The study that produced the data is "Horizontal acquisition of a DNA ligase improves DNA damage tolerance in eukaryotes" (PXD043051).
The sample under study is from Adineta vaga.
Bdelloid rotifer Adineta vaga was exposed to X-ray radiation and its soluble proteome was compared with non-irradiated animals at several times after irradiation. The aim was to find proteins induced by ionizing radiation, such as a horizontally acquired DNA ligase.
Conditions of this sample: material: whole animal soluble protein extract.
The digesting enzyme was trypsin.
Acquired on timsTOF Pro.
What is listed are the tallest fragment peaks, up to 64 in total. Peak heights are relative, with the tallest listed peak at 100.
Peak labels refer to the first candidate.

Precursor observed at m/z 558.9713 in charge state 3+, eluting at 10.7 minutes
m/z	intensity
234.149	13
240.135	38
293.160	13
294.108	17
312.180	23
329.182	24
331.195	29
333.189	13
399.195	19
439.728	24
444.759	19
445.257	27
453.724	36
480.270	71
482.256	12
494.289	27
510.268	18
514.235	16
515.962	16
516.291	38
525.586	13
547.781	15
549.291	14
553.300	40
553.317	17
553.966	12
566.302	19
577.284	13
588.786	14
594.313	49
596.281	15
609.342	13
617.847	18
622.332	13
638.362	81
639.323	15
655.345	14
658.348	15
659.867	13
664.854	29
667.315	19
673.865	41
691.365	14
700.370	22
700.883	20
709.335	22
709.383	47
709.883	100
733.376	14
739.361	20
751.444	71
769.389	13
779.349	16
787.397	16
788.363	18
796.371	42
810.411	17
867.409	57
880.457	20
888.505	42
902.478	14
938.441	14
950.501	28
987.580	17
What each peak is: 234.149 is y2 +SK; 331.195 is y3 +P; 638.362 is y6 +GIH; 751.444 is y7 +I; 888.505 is y8 +H; 444.759 is y8^2; 987.580 is y9 +V; 494.289 is y9^2; 673.865 is y13^2; 709.383 is y14^2 +A; 329.182 is b3 +EKA; 787.397 is b8; 547.781 is b11^2 +HIG; 664.854 is y13-18^2; 700.370 is y14-18^2; 240.135 is b2-18; 769.389 is b8-18; 453.724 is b9-18^2; 510.268 is b10-18^2; 553.300 is precursor-17^3
Sequences that fit: {"EKANGSTVHIGIHPSK": "99%"}
Calculated monoisotopic mass: 1673.8849 Da
Mass error: +4.3 ppm
Explained intensity: 39%
Backbone bonds with an ion: 9 of 15
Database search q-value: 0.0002
Protein match: Ribosomal protein L26 (B3G4T2)
Residues: 88-103
Observed mass: 1673.892 Da
Order not shown by the fragments: E1-K2, N4-T7, I12-H13, S15-K16